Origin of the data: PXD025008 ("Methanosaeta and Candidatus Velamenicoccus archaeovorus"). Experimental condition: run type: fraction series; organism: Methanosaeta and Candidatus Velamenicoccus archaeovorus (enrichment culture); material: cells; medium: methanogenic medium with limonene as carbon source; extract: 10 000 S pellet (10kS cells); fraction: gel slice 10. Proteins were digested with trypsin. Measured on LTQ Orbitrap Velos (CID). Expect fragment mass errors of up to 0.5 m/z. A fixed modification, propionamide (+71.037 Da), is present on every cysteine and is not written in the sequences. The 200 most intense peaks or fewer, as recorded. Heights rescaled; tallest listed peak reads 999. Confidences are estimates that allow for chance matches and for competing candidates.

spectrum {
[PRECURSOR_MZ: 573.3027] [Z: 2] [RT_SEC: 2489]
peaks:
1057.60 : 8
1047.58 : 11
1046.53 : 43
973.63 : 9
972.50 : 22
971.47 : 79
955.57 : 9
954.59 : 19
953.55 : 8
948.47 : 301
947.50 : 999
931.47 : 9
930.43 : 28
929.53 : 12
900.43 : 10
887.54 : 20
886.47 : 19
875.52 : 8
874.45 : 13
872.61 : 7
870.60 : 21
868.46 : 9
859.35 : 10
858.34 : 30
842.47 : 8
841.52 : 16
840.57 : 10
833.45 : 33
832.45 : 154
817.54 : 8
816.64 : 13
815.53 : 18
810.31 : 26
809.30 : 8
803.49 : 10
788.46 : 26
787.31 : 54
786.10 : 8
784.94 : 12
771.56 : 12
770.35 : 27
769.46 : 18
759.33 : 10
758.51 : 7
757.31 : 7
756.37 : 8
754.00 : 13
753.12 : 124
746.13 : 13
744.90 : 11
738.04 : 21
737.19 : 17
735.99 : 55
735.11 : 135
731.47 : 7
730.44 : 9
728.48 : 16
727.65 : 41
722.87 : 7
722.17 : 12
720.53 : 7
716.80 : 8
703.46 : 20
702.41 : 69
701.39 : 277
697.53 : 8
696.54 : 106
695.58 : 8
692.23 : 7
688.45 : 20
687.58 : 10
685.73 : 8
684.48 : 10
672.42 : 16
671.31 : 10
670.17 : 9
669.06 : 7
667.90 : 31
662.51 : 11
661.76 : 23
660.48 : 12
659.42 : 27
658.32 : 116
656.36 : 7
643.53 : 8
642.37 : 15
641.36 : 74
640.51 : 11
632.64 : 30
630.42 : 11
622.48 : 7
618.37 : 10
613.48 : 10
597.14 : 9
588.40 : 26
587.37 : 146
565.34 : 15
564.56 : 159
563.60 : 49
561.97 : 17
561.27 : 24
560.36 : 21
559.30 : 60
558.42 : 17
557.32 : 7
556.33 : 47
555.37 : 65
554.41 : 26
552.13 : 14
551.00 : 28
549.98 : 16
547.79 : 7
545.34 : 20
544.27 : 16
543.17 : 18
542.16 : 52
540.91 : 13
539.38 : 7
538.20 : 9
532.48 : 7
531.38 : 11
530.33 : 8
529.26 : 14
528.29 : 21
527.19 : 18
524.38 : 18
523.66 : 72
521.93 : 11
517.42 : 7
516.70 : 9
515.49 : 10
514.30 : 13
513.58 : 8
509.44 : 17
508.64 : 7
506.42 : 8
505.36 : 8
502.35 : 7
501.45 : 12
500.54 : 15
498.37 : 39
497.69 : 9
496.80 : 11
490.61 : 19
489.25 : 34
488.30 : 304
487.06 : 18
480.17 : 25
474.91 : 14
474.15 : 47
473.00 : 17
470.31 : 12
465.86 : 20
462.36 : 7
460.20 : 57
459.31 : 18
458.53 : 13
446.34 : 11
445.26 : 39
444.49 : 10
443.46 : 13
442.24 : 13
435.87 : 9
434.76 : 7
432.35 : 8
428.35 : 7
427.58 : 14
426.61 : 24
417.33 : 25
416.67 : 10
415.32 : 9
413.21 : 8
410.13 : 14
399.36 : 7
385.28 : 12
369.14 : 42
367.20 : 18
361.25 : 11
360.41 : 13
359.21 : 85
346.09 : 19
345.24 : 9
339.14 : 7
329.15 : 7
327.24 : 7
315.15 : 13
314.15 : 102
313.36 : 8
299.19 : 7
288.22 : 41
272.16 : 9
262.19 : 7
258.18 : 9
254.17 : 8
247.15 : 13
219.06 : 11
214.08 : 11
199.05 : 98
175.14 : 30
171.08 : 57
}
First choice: VVDMNVEALR
Chance of being right: 99%
Competing matches: none
Molecular formula: C48H84N14O16S
Share of listed intensity explained: 58%
Bond coverage: 9 of 9
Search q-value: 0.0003
Neutral mass: 1144.591 Da
Annotation: 947.50 [y8] | 488.30 [y4] | 948.47 [y8 13C] | 701.39 [y6] | 564.56 [precursor-H2O++] | 832.45 [y7] | 587.37 [y5] | 658.32 [b6] | 314.15 [b3] | 199.05 [b2] | 359.21 [y3] | 971.47 [b9] | 641.36 [b6-NH3] | 702.41 [y6 13C] | 559.30 [b5] | 171.08 [a2] | 787.31 [b7] | 542.16 [b5-NH3] | 1046.53 [y9] | 288.22 [y2] | 445.26 [b4] | 489.25 [y4 13C] | 833.45 [y7 13C] | 175.14 [y1] | 858.34 [b8] | 930.43 [y8-NH3] | 770.35 [b7-NH3] | 659.42 [b6 13C] | 588.40 [y5 13C] | 788.46 [b7 13C] | 972.50 [b9 13C] | 560.36 [b5 13C] | 543.17 [b5-NH3 13C] | 642.37 [b6-NH3 13C] | 360.41 [y3 13C] | 1047.58 [y9 13C] | 446.34 [b4 13C] | 859.35 [b8 13C] | 931.47 [y8-NH3 13C]